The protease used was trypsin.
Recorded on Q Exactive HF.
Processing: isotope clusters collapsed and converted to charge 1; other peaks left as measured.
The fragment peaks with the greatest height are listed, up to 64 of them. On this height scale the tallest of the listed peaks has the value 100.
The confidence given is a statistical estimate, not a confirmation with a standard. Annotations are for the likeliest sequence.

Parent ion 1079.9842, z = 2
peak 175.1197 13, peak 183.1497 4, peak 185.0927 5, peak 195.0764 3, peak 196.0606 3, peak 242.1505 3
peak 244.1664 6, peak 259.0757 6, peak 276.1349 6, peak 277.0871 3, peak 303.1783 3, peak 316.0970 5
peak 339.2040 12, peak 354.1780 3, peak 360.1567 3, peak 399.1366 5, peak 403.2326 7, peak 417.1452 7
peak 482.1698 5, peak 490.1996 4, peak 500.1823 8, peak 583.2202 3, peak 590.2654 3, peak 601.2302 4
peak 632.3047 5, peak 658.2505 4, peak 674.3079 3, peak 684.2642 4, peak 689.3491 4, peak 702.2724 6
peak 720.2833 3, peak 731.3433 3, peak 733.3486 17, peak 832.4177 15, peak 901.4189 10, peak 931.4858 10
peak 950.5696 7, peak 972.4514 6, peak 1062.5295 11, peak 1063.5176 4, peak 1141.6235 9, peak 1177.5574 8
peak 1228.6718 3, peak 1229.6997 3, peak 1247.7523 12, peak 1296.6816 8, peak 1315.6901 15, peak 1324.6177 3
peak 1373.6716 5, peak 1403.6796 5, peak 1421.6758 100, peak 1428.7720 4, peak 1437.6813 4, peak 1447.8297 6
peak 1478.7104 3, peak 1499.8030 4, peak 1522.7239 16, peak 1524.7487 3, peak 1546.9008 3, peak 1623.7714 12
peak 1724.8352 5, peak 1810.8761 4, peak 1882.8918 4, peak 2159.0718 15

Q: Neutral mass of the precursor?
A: Computed: 2157.954 Da. Method: (m/z − 1.00728) × 2.

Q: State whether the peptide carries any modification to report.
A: The answer is yes: oxidation on M2.

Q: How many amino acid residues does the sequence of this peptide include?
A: A total of 19 residues.

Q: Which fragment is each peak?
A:
- 175.1197: y(1) +R
- 403.2326: y(3) +LD
- 632.3047: y(5) +ND
- 733.3486: y(6) +T
- 832.4177: y(7) +V
- 931.4858: y(8) +V
- 1062.5295: y(9) +M
- 1177.5574: y(10) +D
- 1324.6177: y(11) +F
- 1421.6758: y(12) +P
- 1522.7239: y(13) +T
- 1623.7714: y(14) +T
- 1724.8352: y(15) +T
- 1882.8918: y(17) +GT
- 277.0871: b(2) +EM(ox)
- 1403.6796: y(12)-H2O
- 259.0757: b(2)-H2O
- 316.0970: b(3)-H2O
- 417.1452: b(4)-H2O
- 720.2833: b(7)-H2O
- 360.1567: internal-PFD
- 590.2654: internal-PFDMV

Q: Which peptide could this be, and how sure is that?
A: EM(ox)GTTTTPFDMVVTNDLDR
Match confidence: 99%

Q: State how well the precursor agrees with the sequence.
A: The calculated m/z comes out at 1079.9852, for an error of -0.9 ppm.